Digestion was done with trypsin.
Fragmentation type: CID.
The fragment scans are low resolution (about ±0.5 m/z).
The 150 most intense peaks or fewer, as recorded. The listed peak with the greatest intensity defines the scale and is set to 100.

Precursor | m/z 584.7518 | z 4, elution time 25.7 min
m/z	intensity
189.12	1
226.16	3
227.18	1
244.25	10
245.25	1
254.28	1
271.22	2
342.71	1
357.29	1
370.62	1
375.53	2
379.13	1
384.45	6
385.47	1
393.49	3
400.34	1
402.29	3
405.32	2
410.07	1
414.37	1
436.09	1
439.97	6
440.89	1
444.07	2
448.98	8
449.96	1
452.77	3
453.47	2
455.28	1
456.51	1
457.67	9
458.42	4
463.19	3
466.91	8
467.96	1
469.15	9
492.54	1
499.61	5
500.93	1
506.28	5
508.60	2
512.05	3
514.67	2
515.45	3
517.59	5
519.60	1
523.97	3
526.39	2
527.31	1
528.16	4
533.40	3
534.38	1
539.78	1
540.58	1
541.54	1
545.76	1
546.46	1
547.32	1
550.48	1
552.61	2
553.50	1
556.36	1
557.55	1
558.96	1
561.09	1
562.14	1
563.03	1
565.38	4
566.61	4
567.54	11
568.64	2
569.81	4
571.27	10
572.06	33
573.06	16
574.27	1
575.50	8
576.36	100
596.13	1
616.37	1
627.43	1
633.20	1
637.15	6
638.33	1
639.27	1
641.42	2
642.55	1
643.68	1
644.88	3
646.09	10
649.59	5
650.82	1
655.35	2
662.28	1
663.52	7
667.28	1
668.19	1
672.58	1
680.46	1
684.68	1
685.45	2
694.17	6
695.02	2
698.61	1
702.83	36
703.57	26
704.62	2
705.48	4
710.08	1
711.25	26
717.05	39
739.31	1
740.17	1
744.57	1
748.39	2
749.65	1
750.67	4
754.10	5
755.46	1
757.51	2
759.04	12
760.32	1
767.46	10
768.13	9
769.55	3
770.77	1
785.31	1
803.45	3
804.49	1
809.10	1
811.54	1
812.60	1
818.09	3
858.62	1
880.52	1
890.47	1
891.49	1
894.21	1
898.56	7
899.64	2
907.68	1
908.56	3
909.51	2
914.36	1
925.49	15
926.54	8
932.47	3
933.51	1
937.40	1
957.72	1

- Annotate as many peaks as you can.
  466.91: b8²⁺ | 469.15: y11³⁺ | 533.40: y4 | 534.38: y4 13C | 646.09: y10²⁺ | 702.83: y11²⁺ | 717.05: b12²⁺ | 767.46: y6 or y12²⁺ | 803.45: b7 | 804.49: b7 13C | 818.09: y13²⁺

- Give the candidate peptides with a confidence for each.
  STFHNDTENEQEHSFQTER
How sure: firm